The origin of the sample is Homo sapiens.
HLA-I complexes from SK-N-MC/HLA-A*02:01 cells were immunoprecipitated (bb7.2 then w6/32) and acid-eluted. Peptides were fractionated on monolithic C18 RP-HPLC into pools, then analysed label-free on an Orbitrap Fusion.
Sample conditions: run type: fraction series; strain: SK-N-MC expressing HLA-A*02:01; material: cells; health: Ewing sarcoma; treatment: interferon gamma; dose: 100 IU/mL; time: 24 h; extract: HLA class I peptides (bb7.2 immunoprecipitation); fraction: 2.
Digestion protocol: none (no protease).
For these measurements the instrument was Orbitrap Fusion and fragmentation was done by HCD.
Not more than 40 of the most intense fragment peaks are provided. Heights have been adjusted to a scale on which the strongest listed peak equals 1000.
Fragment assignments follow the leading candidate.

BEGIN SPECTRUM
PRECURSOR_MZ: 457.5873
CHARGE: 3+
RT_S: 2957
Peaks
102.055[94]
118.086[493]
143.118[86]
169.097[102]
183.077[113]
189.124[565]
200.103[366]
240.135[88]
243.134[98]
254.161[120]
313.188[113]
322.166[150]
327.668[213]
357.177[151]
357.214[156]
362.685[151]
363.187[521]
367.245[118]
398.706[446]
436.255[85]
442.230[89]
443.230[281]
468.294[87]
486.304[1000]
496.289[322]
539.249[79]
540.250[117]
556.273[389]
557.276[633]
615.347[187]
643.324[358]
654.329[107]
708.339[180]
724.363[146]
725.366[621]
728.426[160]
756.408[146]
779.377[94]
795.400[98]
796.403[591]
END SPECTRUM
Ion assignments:
486.304	y4
615.347	y5
728.426	y6
254.161	b2
367.245	b3
496.289	b4
643.324	b5
322.166	b5++
756.408	b6
443.230	b7++
468.294	y4-H2O
240.135	b4-NH3++
436.255	precursor-CH4SO+++
102.055	Imm-E
Interpretation: RPLEM[Oxidation]IEPRTL
Confidence: 0.99
Mods: oxidation on M5
Formula: C59H103N17O18S
Monoisotopic mass: 1369.7388 Da
Matched intensity: 32%
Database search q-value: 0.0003
Measured neutral mass: 1369.740 Da
Order not shown by the fragments: R1-P2, P8-L11
Probably co-isolated: AQLENPAAV, 2+, precursor 456.74. Ions: y1 118.086, y2 189.124, b2 200.103, b3 313.188, y4 357.214, b4 442.230, b5 556.273, b7 724.363, b8 795.400